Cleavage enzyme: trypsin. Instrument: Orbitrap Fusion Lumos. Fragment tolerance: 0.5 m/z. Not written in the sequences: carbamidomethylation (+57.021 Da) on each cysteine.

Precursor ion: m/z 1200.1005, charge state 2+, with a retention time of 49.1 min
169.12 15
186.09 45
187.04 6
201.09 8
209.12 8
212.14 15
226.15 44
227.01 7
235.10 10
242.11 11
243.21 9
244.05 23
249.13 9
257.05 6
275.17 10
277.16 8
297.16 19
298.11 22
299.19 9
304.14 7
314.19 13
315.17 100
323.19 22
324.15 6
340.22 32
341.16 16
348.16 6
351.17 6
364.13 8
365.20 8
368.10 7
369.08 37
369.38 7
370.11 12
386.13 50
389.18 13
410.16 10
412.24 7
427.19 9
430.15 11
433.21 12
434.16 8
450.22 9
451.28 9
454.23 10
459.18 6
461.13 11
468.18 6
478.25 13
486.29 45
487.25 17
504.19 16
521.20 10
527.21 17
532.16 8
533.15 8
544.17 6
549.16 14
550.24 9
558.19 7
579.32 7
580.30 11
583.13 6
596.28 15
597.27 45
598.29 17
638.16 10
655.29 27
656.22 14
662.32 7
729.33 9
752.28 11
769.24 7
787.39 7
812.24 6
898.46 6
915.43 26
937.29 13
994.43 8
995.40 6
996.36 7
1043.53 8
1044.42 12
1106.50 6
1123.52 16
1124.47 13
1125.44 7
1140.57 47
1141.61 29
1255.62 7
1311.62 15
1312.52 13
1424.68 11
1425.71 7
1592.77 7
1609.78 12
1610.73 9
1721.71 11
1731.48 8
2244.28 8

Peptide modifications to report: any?
None to report.

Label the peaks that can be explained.
y2 +KK 275.17
y3 +N 389.18
y4 +P 486.29
y6 +DQ 729.33
y8 +GE 915.43
y9 +K 1043.53
y10 +P 1140.57
y12 +GN 1311.62
y13 +L 1424.68
y15 +GQ 1609.78
b2 +AN 186.09
b3 +E 315.17
b4 +A 386.13
b5 +Y 549.16
b6 +L 662.32
y2-H2O 257.05
y4-H2O 468.18
y5-H2O 596.28
y5-NH3 597.27
y8-NH3 898.46
y10-NH3 1123.52
y15-NH3 1592.77
b2-NH3 169.12
b3-H2O 297.16
b3-NH3 298.11
b4-H2O 368.10
b4-NH3 369.08
b5-NH3 532.16
a5 521.20
y4 M+1 487.25
y5-NH3 M+1 598.29
y10-NH3 M+1 1124.47
y10 M+1 1141.61
y12 M+1 1312.52
y13 M+1 1425.71
y15 M+1 1610.73

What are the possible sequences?
ANEAYLQGQLGNPKGEDQPNKK
Posterior probability: 99%

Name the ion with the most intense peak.
mz=315.17; ion=b3; description=the first 3 residues (ANE), charge 1+